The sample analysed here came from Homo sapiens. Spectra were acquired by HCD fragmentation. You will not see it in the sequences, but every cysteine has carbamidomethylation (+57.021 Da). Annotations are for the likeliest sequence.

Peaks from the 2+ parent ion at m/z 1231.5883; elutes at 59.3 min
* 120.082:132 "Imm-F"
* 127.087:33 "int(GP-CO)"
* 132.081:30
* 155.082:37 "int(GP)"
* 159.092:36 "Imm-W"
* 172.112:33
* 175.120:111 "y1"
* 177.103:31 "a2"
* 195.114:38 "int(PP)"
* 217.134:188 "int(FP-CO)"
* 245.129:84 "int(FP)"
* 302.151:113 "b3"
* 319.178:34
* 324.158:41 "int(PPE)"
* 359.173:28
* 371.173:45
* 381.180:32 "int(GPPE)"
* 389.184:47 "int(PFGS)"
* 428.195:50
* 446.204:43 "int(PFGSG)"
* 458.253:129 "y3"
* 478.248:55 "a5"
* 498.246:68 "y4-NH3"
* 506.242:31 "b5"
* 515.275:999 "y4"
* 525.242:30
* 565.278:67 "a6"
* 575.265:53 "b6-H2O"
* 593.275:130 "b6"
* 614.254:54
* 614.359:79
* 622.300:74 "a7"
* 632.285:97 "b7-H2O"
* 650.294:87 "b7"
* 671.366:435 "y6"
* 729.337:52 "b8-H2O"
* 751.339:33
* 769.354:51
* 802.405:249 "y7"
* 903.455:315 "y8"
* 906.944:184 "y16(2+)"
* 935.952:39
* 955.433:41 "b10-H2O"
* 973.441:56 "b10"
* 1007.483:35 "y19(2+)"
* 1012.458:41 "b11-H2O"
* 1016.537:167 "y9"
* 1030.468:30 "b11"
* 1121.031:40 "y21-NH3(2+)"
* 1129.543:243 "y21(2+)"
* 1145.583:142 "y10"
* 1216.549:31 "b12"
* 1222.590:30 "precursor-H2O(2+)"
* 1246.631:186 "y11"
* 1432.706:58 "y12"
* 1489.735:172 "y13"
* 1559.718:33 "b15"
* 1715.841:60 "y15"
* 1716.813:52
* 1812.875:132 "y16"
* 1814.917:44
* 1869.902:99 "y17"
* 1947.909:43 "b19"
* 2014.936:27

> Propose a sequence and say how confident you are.
GFPFGSGPPEGWTELTMGVGPWR
Est. probability: 0.99
Next best: none close

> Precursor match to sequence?
theoretical_mz=1231.5835; error=+3.9 ppm.

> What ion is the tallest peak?
m/z 515.275 is due to y4, that is, the last 4 residues (GPWR), charge 1+.

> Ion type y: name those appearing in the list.
y1, y3, y4, y6, y7, y8, y9, y10, y11, y12, y13, y15, y16, y17, y19 and y21.

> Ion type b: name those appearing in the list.
b3, b5, b6, b7, b10, b11, b12, b15 and b19.